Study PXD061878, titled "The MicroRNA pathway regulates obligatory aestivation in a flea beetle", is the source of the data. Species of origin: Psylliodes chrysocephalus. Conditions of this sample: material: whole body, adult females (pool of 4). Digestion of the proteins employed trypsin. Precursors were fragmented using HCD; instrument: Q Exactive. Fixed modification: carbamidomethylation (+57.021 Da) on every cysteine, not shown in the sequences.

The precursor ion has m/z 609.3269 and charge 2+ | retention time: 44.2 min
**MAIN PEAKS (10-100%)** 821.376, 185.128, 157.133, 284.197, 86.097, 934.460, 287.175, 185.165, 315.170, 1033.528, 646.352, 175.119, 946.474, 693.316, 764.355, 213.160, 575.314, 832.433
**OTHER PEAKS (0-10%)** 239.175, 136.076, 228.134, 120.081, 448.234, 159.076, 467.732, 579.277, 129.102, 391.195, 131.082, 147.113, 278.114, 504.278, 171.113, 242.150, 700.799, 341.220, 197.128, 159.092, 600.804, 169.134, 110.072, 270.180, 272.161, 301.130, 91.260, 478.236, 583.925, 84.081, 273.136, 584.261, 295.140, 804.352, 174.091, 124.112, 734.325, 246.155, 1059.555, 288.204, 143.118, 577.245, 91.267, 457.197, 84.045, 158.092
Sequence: AIVIGANMCLR (prob. 99%)
PTMs: only the fixed ones | Elemental formula: C51H92N16O14S2 | Intensity explained: 67% | Bond coverage: 9 of 10 | Taxon: Psylliodes chrysocephalus
Annotation: 175.12: y1 +R; 288.20: y2 +L; 448.23: y3 +C; 579.28: y4 +M; 693.32: y5 +N; 764.36: y6 +A; 821.38: y7 +G; 934.46: y8 +I; 467.73: y8++; 1033.53: y9 +V; 185.13: b2 +AI; 284.20: b3 +V; 158.09: y1-NH3; 804.35: y7-NH3; 157.13: a2; 143.12: IG-CO internal; 171.11: IG internal; 185.17: IV-CO internal; 213.16: IV internal; 242.15: IGA internal; 270.18: VIG internal; 341.22: VIGA internal; 86.10: immonium L/I
Likely interfering peptide: SAINWAALSER [z=2] - 159.08: b2; 272.16: b3; 391.20: y3; 504.28: y4; 575.31: y5; 646.35: y6; 832.43: y7; 946.47: y8; 1059.56: y9